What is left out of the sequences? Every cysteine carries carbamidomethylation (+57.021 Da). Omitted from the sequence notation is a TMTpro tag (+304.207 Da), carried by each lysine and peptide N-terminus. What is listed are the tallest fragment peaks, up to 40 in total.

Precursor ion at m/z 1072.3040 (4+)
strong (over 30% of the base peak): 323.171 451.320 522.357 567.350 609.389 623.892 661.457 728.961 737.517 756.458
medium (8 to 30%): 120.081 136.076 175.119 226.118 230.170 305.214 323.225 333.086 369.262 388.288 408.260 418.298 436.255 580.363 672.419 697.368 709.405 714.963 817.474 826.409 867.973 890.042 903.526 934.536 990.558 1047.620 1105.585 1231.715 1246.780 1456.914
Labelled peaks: Imm-F at 120.081; Imm-Y at 136.076; int. PQ at 226.118; cleaved tag at 305.214; int. PPQ at 323.171; int. CGD at 333.086; b1 2+ at 369.262; int. LPPQ at 436.255; y1 at 451.320; y2 at 522.357; b5 2+ at 567.350; y3 at 609.389; b6 2+ at 623.892; b7 2+ at 672.419; int. PPQIFN at 697.368; b8 2+ at 728.961; b1 at 737.517; y4 at 756.458; b11 2+ at 890.042; y5 at 903.526; y6 at 990.558; y7 at 1105.585; b6 at 1246.780; b8 at 1456.914
Interpretation: KPQNGIPLPPQIFNEEQYCGDFDSFFSAK
Posterior probability: 90%
Elemental formula: C178[13C]21H296N40[15N]6O56S
Bonds covered: 13 of 28
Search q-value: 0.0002
Protein: SH3 domain-binding glutamic acid-rich protein (Sh3bgr, Q9WUZ7)
Species: Mus musculus
Precursor neutral mass: 4285.187 Da
Residues the ladder does not order: P2-G5, P9-Q11, I12-F22

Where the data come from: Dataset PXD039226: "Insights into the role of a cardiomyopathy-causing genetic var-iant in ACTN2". The sample comes from Mus musculus. Sample conditions: strain: C57BL/6J; material: embryonic heart ventricle; time: embryonic day 15.5; multiplexed genotypes: wild type and homozygous Actn2 p.Met228Thr (6 each). Proteolysis was carried out with trypsin. The instrument in this experiment was Q Exactive HF.